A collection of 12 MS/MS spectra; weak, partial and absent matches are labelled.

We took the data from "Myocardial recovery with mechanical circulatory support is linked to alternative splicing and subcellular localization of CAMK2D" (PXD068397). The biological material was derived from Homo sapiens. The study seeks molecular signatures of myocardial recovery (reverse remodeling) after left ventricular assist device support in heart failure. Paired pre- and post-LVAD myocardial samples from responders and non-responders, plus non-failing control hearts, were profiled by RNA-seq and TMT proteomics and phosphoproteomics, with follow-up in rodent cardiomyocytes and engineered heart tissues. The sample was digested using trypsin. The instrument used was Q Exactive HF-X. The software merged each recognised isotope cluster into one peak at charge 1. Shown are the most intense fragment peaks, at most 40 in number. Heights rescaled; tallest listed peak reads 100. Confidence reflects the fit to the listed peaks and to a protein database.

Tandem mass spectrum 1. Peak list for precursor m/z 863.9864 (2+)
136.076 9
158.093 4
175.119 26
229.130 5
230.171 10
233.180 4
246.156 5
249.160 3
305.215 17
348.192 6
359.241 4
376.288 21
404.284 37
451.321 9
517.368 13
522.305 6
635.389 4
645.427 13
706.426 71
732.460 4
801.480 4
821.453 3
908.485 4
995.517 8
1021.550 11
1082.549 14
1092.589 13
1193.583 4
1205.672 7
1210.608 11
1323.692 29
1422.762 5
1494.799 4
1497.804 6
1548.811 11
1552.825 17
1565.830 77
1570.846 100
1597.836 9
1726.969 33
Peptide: (tmtpro)-VLQSSSDAIYLAR
Confidence: 99%
Explained intensity: 60% | Measured neutral mass: 1725.958 Da
Peak labels: 706.426 is y6, 404.284 is b1, 1726.969 is prec, 1323.692 is y12, 175.119 is y1, 376.288 is a1, 305.215 is tag ion, 1082.549 is y10, 1092.589 is b8, 517.368 is b2, 645.427 is b3, 1210.608 is y11, 1021.550 is b7, 136.076 is Imm-Y, 995.517 is y9, 1205.672 is b9, 522.305 is y4, 348.192 is internal AIY, 229.130 is y2-17, 246.156 is y2, 359.241 is y3, 801.480 is b5-18, 158.093 is y1-17, 908.485 is y8, 635.389 is y5, 1193.583 is y11-17, 732.460 is b4, 821.453 is y7

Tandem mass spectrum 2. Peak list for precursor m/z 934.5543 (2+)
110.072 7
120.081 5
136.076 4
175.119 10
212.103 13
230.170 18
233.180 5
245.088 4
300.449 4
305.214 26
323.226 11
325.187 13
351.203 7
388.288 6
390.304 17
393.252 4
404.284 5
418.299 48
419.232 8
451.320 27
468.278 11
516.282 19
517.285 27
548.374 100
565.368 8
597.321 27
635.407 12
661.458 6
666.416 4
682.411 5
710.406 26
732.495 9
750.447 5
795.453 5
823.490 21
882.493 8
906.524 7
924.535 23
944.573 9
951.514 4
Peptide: (tmtpro)-YEILTPN(deam)AIPK(tmtpro)
Confidence: 95%
Explained intensity: 52% | Measured neutral mass: 1867.094 Da
Peak labels: 548.374 is y2, 451.320 is y1, 597.321 is b2, 710.406 is b3, 305.214 is tag ion, 924.535 is b5, 823.490 is b4, 468.278 is b1, 732.495 is y4, 944.573 is y6, 906.524 is b5-18, 661.458 is y3, 682.411 is a3, 136.076 is Imm-Y

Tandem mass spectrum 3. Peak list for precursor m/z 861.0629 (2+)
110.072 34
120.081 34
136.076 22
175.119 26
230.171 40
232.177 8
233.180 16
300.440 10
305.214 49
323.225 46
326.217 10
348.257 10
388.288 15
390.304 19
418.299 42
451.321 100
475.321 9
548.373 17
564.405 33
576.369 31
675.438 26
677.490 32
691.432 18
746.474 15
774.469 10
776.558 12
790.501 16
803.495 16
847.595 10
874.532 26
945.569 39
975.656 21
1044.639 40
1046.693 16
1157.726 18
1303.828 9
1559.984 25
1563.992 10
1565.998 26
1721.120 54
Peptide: (tmtpro)-LGTVAGAAVLLK(tmtpro)
Confidence: 99%
Explained intensity: 63% | Measured neutral mass: 1720.111 Da
Peak labels: 451.321 is y1, 1721.120 is prec, 305.214 is tag ion, 418.299 is b1, 1044.639 is b9, 945.569 is b8, 564.405 is y2, 677.490 is y3, 576.369 is b3, 874.532 is b7, 675.438 is b4, 975.656 is y7, 390.304 is a1, 1157.726 is b10, 548.373 is a3, 1046.693 is y8, 803.495 is b6, 746.474 is b5, 776.558 is y4, 847.595 is y5, 475.321 is b2, 1303.828 is y11

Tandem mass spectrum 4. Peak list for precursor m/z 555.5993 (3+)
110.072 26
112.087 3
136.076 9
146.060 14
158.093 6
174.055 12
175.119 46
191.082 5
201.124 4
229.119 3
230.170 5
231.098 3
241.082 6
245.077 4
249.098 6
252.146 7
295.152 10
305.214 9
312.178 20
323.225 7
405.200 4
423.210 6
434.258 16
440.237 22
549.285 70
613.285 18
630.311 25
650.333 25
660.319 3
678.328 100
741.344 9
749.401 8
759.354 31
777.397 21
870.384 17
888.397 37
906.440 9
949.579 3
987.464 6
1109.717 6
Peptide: (tmtpro)-EDEVEEW(kyn)QHR
Confidence: 90%
Explained intensity: 87% | Measured neutral mass: 1663.776 Da
Peak labels: 678.328 is b3, 549.285 is b2, 175.119 is y1, 888.397 is y6, 759.354 is y5, 110.072 is Imm-H, 630.311 is y4, 650.333 is a3, 440.237 is y3, 777.397 is b4, 312.178 is y2, 613.285 is y4-17, 870.384 is y6-18, 434.258 is b1, 295.152 is y2-17, 741.344 is y5-18, 906.440 is b5, 305.214 is tag ion, 749.401 is a4, 423.210 is y3-17, 987.464 is y7, 158.093 is y1-17, 245.077 is internal DE, 201.124 is internal EV-28, 112.087 is Imm-R-17, 229.119 is internal EV, 660.319 is b3-18

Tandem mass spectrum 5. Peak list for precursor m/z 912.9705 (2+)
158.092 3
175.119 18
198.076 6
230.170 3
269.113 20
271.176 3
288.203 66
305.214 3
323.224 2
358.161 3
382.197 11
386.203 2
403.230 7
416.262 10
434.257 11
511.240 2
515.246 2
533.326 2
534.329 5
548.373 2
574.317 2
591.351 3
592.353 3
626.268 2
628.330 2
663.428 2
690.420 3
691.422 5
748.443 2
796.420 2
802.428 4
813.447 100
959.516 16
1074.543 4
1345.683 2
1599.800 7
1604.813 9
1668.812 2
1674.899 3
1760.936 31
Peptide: (tmtpro)-GM(ox)ELN(deam)SEVLDIQR
Confidence: 60%
Other contenders: none of these, 40%
Measured neutral mass: 1823.926 Da
Peak labels: 175.119 is y1, 959.516 is y8, 416.262 is y3, 1074.543 is y9, 802.428 is b5-64, 158.092 is y1-17, 305.214 is tag ion, 1345.683 is b10-64, 574.317 is b3-64

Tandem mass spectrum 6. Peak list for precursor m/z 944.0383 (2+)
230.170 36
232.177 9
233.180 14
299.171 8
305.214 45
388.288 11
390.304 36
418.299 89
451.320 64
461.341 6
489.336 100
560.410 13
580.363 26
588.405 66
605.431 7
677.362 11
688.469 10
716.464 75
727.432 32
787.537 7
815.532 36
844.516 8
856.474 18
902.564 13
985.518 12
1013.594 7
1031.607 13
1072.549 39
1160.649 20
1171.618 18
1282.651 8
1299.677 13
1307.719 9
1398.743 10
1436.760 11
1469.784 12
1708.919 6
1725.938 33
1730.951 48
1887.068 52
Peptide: (tmtpro)-LAVQVSEEFEK(tmtpro)
Confidence: 99%
Explained intensity: 83% | Measured neutral mass: 1886.062 Da
Peak labels: 489.336 is b2, 418.299 is b1, 716.464 is b4, 588.405 is b3, 451.320 is y1, 1887.068 is prec, 305.214 is tag ion, 1072.549 is y6, 390.304 is a1, 815.532 is b5, 727.432 is y3, 580.363 is y2, 1160.649 is b8, 856.474 is y4, 1171.618 is y7, 1299.677 is y8, 1031.607 is b7, 902.564 is b6, 560.410 is a3, 1469.784 is y10, 985.518 is y5, 1436.760 is b10, 1398.743 is y9, 688.469 is a4, 1307.719 is b9, 1282.651 is y8-17, 299.171 is internal AVQ, 1013.594 is b7-18, 787.537 is a5, 461.341 is a2

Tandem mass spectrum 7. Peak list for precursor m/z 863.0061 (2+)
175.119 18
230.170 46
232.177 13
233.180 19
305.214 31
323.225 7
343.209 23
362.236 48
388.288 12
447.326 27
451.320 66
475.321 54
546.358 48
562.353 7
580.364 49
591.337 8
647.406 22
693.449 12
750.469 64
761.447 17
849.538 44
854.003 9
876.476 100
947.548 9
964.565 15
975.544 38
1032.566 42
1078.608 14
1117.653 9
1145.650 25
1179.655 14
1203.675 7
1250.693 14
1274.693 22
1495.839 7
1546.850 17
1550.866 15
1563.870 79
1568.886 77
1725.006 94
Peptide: (tmtpro)-GIATNDVGIQ(deam)K(tmtpro)
Confidence: 99%
Explained intensity: 72% | Measured neutral mass: 1723.998 Da
Peak labels: 876.476 is b6, 1725.006 is prec, 451.320 is y1, 750.469 is y4, 475.321 is b2, 580.364 is y2, 362.236 is b1, 546.358 is b3, 849.538 is y5, 1032.566 is b8, 975.544 is b7, 305.214 is tag ion, 447.326 is a2, 1145.650 is b9, 647.406 is b4, 1274.693 is b10, 761.447 is b5, 964.565 is y6, 1179.655 is y8, 1250.693 is y9, 1078.608 is y7, 693.449 is y3, 947.548 is a7, 854.003 is prec-18(2+), 1117.653 is a9, 562.353 is y2-18

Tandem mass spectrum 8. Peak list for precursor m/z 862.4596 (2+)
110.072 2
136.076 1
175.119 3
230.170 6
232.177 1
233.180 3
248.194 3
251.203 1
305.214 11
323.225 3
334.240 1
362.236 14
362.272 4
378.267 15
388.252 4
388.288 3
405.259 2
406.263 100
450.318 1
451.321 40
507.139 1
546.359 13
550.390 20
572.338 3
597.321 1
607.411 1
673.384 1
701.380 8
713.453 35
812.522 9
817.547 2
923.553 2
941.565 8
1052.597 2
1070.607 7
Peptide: (tmtpro)-TPC(triox)EEVYVK(tmtpro)
Confidence: 90%
Explained intensity: 76% | Measured neutral mass: 1722.905 Da
Peak labels: 406.263 is b1, 451.321 is y1, 713.453 is y3, 550.390 is y2, 378.267 is a1, 305.214 is tag ion, 812.522 is y4, 941.565 is y5, 1070.607 is y6, 923.553 is y5-18, 1052.597 is y6-18, 507.139 is internal PC(triox)EE, 136.076 is Imm-Y

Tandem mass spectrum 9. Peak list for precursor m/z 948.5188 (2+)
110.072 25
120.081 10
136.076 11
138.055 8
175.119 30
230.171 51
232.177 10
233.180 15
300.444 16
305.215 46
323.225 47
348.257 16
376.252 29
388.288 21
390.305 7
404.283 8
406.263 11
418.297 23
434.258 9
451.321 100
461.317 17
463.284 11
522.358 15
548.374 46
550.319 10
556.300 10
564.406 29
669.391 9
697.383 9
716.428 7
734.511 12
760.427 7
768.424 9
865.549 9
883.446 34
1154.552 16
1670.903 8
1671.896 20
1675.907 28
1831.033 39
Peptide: (tmtpro)-ASSFADM(ox)MGILK(tmtpro) as its M+1 isotope
Confidence: 95%
Explained intensity: 42% | Measured neutral mass: 1895.023 Da (M+1 peak)
Peak labels: 451.321 is y1, 305.215 is tag ion, 883.446 is b6, 564.406 is y2, 376.252 is b1, 348.257 is a1, 1154.552 is b9-64, 734.511 is y4, 463.284 is b2, 550.319 is b3, 120.081 is Imm-F, 669.391 is a4, 768.424 is b5, 865.549 is y5, 697.383 is b4

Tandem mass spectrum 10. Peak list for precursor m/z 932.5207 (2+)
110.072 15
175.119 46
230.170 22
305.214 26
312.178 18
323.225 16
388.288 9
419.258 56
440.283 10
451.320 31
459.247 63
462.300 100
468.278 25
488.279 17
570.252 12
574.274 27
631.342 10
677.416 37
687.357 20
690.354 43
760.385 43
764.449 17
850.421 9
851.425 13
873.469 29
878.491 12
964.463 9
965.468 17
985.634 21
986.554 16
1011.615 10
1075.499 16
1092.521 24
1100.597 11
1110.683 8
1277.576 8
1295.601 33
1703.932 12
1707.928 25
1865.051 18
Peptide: (tmtpro)-YYEILNSPEK(tmtpro)
Confidence: 99%
Explained intensity: 28% | Measured neutral mass: 1863.027 Da
Peak labels: 760.385 is b3, 677.416 is y3, 451.320 is y1, 873.469 is b4, 305.214 is tag ion, 468.278 is b1, 764.449 is y4, 986.554 is b5, 878.491 is y5, 1100.597 is b6, 440.283 is a1, 631.342 is b2

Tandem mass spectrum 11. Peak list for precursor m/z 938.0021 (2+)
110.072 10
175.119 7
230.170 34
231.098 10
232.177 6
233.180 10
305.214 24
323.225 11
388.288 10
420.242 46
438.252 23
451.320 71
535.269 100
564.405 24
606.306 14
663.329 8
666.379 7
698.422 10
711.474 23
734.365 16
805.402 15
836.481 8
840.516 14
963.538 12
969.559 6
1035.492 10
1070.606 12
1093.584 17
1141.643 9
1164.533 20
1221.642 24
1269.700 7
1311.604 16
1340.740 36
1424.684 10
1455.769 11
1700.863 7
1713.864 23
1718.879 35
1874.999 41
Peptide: (tmtpro)-DN(deam)AGAATEEFIK(tmtpro)
Confidence: 99%
Explained intensity: 68% | Measured neutral mass: 1873.990 Da
Peak labels: 535.269 is b2, 451.320 is y1, 420.242 is b1, 1874.999 is prec, 1340.740 is y10, 305.214 is tag ion, 564.405 is y2, 711.474 is y3, 1164.533 is b9, 734.365 is b5, 1311.604 is b10, 805.402 is b6, 606.306 is b3, 840.516 is y4, 1070.606 is y6, 1455.769 is y11, 231.098 is internal TE, 1035.492 is b8, 1424.684 is b11, 1141.643 is y7, 663.329 is b4, 1269.700 is y9, 969.559 is y5

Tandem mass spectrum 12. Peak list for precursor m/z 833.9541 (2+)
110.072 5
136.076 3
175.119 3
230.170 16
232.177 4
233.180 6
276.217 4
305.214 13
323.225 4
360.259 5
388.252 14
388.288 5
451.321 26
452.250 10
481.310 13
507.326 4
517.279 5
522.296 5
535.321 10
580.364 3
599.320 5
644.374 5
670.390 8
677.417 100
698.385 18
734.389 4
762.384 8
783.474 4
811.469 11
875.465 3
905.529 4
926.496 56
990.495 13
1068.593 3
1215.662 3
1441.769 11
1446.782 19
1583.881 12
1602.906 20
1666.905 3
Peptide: (tmtpro)-M(ox)FYIDPEK(tmtpro)
Confidence: 99%
Explained intensity: 63% | Measured neutral mass: 1665.894 Da
Peak labels: 677.417 is y3, 926.496 is b5-64, 451.321 is y1, 698.385 is b3-64, 990.495 is b5, 305.214 is tag ion, 811.469 is b4-64, 535.321 is b2-64, 452.250 is b1, 762.384 is b3, 599.320 is b2, 905.529 is y5, 734.389 is a3, 580.364 is y2, 1666.905 is prec, 1068.593 is y6, 1215.662 is y7, 136.076 is Imm-Y, 875.465 is b4